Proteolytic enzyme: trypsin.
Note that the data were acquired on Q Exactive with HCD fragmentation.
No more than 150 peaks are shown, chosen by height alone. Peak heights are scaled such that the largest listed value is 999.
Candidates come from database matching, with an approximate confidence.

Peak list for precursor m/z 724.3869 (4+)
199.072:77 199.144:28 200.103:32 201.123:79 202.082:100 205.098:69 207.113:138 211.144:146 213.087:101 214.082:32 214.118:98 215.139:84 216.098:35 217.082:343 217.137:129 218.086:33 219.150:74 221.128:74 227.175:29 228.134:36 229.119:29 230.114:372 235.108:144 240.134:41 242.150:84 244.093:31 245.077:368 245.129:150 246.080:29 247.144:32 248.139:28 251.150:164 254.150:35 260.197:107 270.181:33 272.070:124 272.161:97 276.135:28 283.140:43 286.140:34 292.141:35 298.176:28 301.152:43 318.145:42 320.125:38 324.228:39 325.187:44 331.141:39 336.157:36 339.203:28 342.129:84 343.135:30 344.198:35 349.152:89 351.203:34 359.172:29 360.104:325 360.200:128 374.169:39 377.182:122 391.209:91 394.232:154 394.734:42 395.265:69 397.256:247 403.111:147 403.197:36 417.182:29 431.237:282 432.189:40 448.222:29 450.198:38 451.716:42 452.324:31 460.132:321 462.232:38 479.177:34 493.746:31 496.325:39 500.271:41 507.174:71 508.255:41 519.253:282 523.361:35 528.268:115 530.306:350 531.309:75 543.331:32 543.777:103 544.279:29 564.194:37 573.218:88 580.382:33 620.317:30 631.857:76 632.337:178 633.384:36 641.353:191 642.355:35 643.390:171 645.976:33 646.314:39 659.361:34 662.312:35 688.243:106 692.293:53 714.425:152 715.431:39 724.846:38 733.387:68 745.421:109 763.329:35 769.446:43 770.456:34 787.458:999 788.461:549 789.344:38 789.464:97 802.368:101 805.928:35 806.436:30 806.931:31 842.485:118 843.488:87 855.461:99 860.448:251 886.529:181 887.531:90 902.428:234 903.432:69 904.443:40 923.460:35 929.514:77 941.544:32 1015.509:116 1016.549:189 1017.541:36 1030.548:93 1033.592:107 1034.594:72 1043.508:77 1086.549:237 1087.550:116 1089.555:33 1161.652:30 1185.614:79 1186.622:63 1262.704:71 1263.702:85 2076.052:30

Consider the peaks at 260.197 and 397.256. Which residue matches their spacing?
Here the gap is 137.059, a match for histidine (H) with its residue mass of 137.059.

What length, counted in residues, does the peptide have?
Length: 26 residues.

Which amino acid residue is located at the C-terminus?
K, lysine.

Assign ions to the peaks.
  217.08 a2
  218.09 a2 isotope
  245.08 b2
  246.08 b2 isotope
  254.15 internal VPG
  260.20 y2
  270.18 internal AVV
  283.14 internal VNS-H2O
  292.14 internal PGH
  301.15 internal VNS
  318.15 internal SFT-H2O
  320.13 internal DFG
  324.23 internal PII
  331.14 internal NSF-H2O
  336.16 internal SFT
  344.20 internal FVP
  349.15 internal NSF
  359.17 internal FTQ-H2O
  360.10 b3
  377.18 internal FTQ
  391.21 internal VPGH
  394.23 y7++
  394.73 y7++ isotope
  395.27 internal PIIA
  397.26 y3
  448.22 internal DFGK
  450.20 internal NSFT
  451.72 b8++
  452.32 internal KPII
  479.18 a4
  496.33 y4
  507.17 b4
  508.26 b9++
  528.27 internal PGHVH
  543.78 b10++
  544.28 b10++ isotope
  564.19 b5
  631.86 y11++
  633.38 y5
  641.35 internal PGHVHL
  642.36 internal PGHVHL isotope
  692.29 b6
  787.46 y7
  788.46 y7 isotope
  789.34 b7
  789.46 y7 2nd isotope
  805.93 y14++
  806.44 y14++ isotope
  806.93 y14++ 2nd isotope
  855.46 y15++
  886.53 y8
  887.53 y8 isotope
  902.43 b8
  903.43 b8 isotope
  904.44 b8 2nd isotope
  1015.51 b9
  1033.59 y9
  1034.59 y9 isotope
  1086.55 b10
  1087.55 b10 isotope
  1161.65 y10
  1185.61 b11
  1186.62 b11 isotope
  1262.70 y11
  1263.70 y11 isotope

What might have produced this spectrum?
#1 DEDFGKPIIAVVNSFTQFVPGHVHLK - 0.99

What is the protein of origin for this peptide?
Dihydroxy-acid dehydratase (ilvD, A0AAW4BMM8), residues 29 to 54.